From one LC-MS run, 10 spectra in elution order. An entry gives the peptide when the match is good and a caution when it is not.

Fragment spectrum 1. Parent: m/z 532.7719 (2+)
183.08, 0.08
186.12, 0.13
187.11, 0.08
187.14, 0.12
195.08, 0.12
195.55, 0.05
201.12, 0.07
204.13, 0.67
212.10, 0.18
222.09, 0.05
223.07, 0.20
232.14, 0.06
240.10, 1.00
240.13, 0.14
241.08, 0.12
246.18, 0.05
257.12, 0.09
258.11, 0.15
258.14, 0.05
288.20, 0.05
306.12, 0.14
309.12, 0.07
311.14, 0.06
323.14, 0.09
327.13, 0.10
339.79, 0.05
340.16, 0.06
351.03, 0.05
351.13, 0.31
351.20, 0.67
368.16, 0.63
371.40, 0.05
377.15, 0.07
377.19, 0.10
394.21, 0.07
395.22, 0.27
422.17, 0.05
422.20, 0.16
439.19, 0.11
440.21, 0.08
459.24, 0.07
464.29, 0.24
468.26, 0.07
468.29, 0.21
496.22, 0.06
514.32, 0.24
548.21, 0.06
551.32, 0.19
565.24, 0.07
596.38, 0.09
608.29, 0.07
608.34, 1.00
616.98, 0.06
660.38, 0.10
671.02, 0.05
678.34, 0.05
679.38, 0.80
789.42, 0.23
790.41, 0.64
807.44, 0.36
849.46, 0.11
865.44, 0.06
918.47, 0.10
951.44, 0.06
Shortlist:
1. EQQAGSLFGK [confident, 99%]
Precursor error: -0.5 ppm; Backbone bonds with an ion: 7 of 9
Marked peaks: 608.34 [y6]; 240.10 [b2-H2O]; 679.38 [y7]; 204.13 [y2]; 351.20 [y3]; 790.41 [y8-NH3]; 368.16 [b3-H2O]; 807.44 [y8]; 395.22 [y8-H2O 2+]; 464.29 [y4]; 789.42 [y8-H2O]; 551.32 [y5]; 258.11 [b2]; 240.13 [GSL-H2O internal]; 186.12 [y2-H2O]; 241.08 [b2-NH3]; 439.19 [b4-H2O]; 918.47 [y9-NH3]; 257.12 [QQ internal]; 187.11 [y2-NH3]; 459.24 [y9-H2O 2+]; 201.12 [SL internal]; 496.22 [b5-H2O]; 258.14 [GSL internal]

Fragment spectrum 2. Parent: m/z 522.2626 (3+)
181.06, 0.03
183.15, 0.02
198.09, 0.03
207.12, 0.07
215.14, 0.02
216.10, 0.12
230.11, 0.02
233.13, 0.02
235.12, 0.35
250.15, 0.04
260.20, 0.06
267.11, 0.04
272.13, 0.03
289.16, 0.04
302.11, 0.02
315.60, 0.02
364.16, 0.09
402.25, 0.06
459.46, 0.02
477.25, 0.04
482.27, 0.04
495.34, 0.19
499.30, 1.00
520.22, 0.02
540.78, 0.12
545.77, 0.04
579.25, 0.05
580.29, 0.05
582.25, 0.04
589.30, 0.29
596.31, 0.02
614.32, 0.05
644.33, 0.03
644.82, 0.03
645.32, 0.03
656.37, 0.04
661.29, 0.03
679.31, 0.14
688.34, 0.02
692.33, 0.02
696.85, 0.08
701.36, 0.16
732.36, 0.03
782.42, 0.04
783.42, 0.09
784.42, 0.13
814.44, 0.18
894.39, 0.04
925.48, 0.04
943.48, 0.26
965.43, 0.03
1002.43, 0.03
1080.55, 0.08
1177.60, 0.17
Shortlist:
1. TASQPHELSDPLNR [confident, 99%]
Precursor error: +1.2 ppm; Backbone bonds with an ion: 11 of 13
Marked peaks: 499.30 [y4]; 235.12 [PH internal]; 589.30 [y10 2+]; 943.48 [y8]; 814.44 [y7]; 1177.60 [y10]; 701.36 [y6]; 679.31 [PHELSD internal]; 216.10 [SQ internal]; 540.78 [y9 2+]; 364.16 [PHE internal]; 696.85 [y12 2+]; 1080.55 [y9]; 207.12 [PH-CO internal]; 402.25 [y3]; 580.29 [y10-H2O 2+]; 614.32 [y5]; 250.15 [y4 2+]; 267.11 [HE internal]; 482.27 [y4-NH3]; 925.48 [y8-H2O]; 477.25 [PHEL internal]; 289.16 [y2]; 732.36 [y13 2+]; 645.32 [y11-NH3 2+ M+1]; 644.82 [y11-NH3 2+]; 198.09 [SQ-H2O internal]; 272.13 [y2-NH3]; 644.33 [y11-H2O 2+]; 688.34 [y12-NH3 2+]

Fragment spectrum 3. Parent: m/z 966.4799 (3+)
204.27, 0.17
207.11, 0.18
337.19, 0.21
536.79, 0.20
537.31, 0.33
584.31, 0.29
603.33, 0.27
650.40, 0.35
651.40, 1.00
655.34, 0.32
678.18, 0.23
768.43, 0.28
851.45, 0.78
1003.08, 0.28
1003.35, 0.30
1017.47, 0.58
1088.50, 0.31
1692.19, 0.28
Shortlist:
1. APISSQAIPVATNGAQTTTAPDSDVEEVK [possible, 60%]
Marked peaks: 1017.47 [y9]; 655.34 [b7]; 1088.50 [y10]; 584.31 [b6]; 768.43 [b8]; 603.33 [y5]

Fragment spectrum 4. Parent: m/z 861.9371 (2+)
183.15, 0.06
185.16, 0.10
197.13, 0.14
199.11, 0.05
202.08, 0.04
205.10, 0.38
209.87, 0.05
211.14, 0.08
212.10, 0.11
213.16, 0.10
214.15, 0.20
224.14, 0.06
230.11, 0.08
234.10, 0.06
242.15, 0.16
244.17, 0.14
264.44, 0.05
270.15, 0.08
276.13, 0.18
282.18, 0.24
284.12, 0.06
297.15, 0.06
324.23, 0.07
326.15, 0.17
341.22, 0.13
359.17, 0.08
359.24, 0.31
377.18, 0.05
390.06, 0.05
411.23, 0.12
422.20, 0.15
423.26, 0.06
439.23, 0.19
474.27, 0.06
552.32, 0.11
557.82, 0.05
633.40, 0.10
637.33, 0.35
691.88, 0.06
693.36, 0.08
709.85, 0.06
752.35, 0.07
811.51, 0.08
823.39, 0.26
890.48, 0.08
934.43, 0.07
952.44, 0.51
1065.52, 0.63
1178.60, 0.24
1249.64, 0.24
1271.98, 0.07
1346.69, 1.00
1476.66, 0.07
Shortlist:
1. FGATPALLEADYDALR [confident, 99%]
Precursor error: -1.6 ppm; Backbone bonds with an ion: 12 of 15
Marked peaks: 1346.69 [y12]; 1065.52 [y9]; 952.44 [y8]; 205.10 [b2]; 637.33 [y5]; 359.24 [y3]; 823.39 [y7]; 1249.64 [y11]; 1178.60 [y10]; 282.18 [PAL internal]; 276.13 [b3]; 212.10 [GAT-H2O internal]; 230.11 [GAT internal]; 359.17 [b4-H2O]; 270.15 [ATP internal]; 752.35 [y6]; 934.43 [y8-H2O]; 474.27 [y4]; 377.18 [b4]; 199.11 [TP internal]

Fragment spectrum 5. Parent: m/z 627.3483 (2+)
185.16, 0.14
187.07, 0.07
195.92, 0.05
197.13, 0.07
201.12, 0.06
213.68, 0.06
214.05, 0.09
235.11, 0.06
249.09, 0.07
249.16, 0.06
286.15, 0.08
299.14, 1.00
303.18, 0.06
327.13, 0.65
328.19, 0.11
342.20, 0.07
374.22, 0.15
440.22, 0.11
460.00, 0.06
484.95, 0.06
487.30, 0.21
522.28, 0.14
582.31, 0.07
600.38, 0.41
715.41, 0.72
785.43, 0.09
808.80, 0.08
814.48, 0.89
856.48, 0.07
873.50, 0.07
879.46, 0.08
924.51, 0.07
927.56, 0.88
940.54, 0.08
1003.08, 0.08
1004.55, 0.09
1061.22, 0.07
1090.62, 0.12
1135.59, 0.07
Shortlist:
1. YYLVDILAQR [confident, 99%]
Precursor error: +0.4 ppm; Backbone bonds with an ion: 8 of 9
Marked peaks: 299.14 [a2]; 814.48 [y7]; 927.56 [y8]; 715.41 [y6]; 327.13 [b2]; 600.38 [y5]; 487.30 [y4]; 374.22 [y3]; 1090.62 [y9]; 328.19 [LVD internal]; 440.22 [b3]; 286.15 [y2-NH3]; 342.20 [DIL internal]; 303.18 [y2]

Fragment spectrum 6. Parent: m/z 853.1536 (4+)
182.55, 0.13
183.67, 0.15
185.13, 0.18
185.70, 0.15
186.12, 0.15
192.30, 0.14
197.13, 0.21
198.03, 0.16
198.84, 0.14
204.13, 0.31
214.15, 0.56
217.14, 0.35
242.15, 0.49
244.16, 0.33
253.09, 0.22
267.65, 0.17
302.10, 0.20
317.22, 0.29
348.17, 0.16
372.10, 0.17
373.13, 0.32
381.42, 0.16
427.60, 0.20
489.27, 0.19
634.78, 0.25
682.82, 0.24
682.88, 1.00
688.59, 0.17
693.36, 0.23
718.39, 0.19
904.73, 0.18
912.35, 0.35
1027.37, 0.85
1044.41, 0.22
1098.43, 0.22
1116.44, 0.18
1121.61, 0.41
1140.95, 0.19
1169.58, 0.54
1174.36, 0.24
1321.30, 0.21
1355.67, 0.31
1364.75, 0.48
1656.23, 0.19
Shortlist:
1. MIDHGENDDKIIAVAADDMSVSDIHDIGDLGK [probable, 90%]
Precursor error: +1.2 ppm; Backbone bonds with an ion: 8 of 31
Marked peaks: 1027.37 [b9]; 1169.58 [y11]; 242.15 [AVA internal]; 217.14 [a2]; 912.35 [b8]; 373.13 [AADD internal]; 204.13 [y2]; 1355.67 [y13]; 317.22 [y3]; 634.78 [b11 2+]; 302.10 [ADD internal]; 489.27 [y5]; 186.12 [y2-H2O]

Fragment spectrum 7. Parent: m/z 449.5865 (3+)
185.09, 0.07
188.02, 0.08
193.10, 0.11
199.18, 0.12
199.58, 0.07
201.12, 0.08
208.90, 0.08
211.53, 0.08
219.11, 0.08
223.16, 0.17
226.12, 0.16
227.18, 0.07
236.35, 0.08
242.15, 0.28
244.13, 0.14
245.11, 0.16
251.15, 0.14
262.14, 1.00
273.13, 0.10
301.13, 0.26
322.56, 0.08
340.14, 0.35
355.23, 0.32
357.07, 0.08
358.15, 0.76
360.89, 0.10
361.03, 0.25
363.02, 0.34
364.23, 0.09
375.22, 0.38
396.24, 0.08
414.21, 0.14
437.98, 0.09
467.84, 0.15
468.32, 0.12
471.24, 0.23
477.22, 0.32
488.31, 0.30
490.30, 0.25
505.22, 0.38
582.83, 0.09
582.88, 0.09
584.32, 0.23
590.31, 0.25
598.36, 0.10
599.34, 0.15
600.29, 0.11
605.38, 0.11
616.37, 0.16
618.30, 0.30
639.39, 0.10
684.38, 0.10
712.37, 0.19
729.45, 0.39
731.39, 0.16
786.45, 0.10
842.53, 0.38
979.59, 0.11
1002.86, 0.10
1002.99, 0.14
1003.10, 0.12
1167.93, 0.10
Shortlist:
1. FGYHIIQLIDK [confident, 99%]
Precursor error: -1.3 ppm; Backbone bonds with an ion: 7 of 10
Marked peaks: 262.14 [y2]; 358.15 [GYH internal]; 729.45 [y6]; 842.53 [y7]; 375.22 [y3]; 505.22 [b4]; 355.23 [IIQ internal]; 477.22 [a4]; 618.30 [b5]; 488.31 [y4]; 490.30 [y8 2+]; 590.31 [a5]; 471.24 [GYHI internal]; 245.11 [y2-NH3]; 731.39 [b6]; 616.37 [y5]; 599.34 [y5-NH3]; 244.13 [y2-H2O]; 414.21 [YHI internal]; 468.32 [IIQL internal]; 979.59 [y8]; 600.29 [b5-H2O]; 598.36 [y5-H2O]; 364.23 [HII internal]

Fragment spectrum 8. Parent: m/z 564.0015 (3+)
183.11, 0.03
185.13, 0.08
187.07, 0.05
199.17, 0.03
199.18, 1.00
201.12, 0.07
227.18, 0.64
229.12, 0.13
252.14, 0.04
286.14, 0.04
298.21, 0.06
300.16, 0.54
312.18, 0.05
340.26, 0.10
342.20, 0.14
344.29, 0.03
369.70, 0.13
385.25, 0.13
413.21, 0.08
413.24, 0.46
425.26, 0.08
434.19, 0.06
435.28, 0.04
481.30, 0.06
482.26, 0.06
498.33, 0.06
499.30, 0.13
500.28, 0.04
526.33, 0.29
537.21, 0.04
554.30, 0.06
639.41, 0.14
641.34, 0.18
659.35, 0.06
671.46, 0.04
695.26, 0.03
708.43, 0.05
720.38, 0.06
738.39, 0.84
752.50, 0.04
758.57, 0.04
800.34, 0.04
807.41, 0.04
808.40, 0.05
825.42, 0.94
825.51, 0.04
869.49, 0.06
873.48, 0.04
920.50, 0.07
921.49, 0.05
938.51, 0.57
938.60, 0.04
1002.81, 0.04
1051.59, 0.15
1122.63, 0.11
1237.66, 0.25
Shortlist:
1. IIIIDALLSPSEIHR [confident, 99%]
Precursor error: +0.1 ppm; Backbone bonds with an ion: 12 of 14
Marked peaks: 199.18 [a2]; 825.42 [y7]; 738.39 [y6]; 227.18 [b2]; 938.51 [y8]; 300.16 [IDA internal]; 413.24 [IIDA internal]; 1237.66 [y11]; 641.34 [y5]; 1051.59 [y9]; 342.20 [IID internal]; 639.41 [b6]; 385.25 [ALLS internal]; 369.70 [y6 2+]; 229.12 [ID internal]; 1122.63 [y10]; 340.26 [b3]; 425.26 [y3]; 185.13 [AL internal]; 413.21 [y7 2+]; 201.12 [LS internal]; 920.50 [y8-H2O]; 720.38 [y6-H2O]; 554.30 [y4]; 298.21 [ALL internal]; 921.49 [y8-NH3]; 187.07 [DA internal]; 312.18 [y2]; 808.40 [y7-NH3]; 807.41 [y7-H2O]; 752.50 [b7]; 183.11 [LS-H2O internal]

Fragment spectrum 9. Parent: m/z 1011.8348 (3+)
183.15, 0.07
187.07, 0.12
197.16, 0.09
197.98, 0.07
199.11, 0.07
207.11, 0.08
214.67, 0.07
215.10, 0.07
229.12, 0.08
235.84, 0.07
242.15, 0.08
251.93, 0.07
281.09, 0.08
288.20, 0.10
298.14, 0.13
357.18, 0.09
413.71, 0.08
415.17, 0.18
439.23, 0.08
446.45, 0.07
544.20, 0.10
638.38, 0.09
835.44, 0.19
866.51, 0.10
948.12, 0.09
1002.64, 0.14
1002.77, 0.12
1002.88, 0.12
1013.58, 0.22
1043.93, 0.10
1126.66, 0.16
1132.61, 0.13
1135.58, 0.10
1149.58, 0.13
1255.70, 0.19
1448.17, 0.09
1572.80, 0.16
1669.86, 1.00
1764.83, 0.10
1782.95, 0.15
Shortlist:
1. GIEGVYAEEM(ox)GVLPGMEELFSLSYIKR [probable, 90%]
Precursor error: -1.6 ppm; Backbone bonds with an ion: 8 of 26
Marked peaks: 1669.86 [y14]; 1013.58 [y8]; 1255.70 [y10]; 835.44 [y14 2+]; 415.17 [PGME internal]; 1126.66 [y9]; 1572.80 [y13]; 1782.95 [y15]; 187.07 [EG internal]; 866.51 [y7]; 544.20 [PGMEE internal]; 357.18 [b4]

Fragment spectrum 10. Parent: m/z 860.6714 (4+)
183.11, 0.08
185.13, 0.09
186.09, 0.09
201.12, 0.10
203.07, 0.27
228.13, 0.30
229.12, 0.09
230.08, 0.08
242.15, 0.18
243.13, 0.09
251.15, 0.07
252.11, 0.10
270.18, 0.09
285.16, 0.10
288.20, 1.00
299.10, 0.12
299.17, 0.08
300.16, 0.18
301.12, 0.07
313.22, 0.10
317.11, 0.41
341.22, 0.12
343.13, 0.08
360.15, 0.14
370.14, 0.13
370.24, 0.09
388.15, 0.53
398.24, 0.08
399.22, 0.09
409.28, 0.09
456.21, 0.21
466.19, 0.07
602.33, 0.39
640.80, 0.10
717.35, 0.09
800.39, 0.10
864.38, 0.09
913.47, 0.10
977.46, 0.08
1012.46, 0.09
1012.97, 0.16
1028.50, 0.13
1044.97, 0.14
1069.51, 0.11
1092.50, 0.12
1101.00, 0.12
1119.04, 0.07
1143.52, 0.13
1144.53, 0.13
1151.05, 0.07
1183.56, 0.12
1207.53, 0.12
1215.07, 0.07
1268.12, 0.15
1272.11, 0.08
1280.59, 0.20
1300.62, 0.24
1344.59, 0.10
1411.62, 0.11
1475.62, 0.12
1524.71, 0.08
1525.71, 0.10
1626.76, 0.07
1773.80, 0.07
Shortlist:
1. SDNALGVALGIEVLHNFTLMHDDIM(ox)DQADLR [probable, 90%]
Precursor error: +0.5 ppm; Backbone bonds with an ion: 13 of 30
Marked peaks: 288.20 [y2]; 388.15 [b4]; 317.11 [b3]; 602.33 [y5]; 228.13 [GVA internal]; 203.07 [b2]; 1280.59 [y11-CH4SO]; 242.15 [ALG internal]; 300.16 [GIE internal]; 360.15 [a4]; 1144.53 [y10-CH4SO M+1]; 1028.50 [y9-CH4SO]; 370.14 [b4-H2O]; 1143.52 [y10-CH4SO]; 1092.50 [y9]; 1101.00 [y18 2+]; 1207.53 [y10]; 341.22 [ALGV internal]; 299.10 [b3-H2O]; 1475.62 [y12]; 1411.62 [y12-CH4SO]; 201.12 [EV-CO internal]; 913.47 [y8-CH4SO]; 1525.71 [y13-CH4SO M+1]; 800.39 [y7-CH4SO]; 252.11 [HN internal]; 1344.59 [y11]; 229.12 [EV internal]; 185.13 [AL internal]; 864.38 [y7]; 270.18 [LGV internal]; 399.22 [GIEV internal]; 717.35 [y6]; 186.09 [NA internal]; 243.13 [IE internal]; 230.08 [DN internal]; 1524.71 [y13-CH4SO]; 299.17 [NAL internal]; 1215.07 [y20 2+]; 251.15 [LH internal]; 301.12 [DNA internal]

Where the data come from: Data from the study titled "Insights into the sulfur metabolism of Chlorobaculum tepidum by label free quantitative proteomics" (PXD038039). Material from Chlorobaculum tepidum TLS was analysed. Experimental condition: material: whole cell lysate; time: 40 hours post incubation. The peptides result from digestion with trypsin. The data were collected using HCD fragmentation.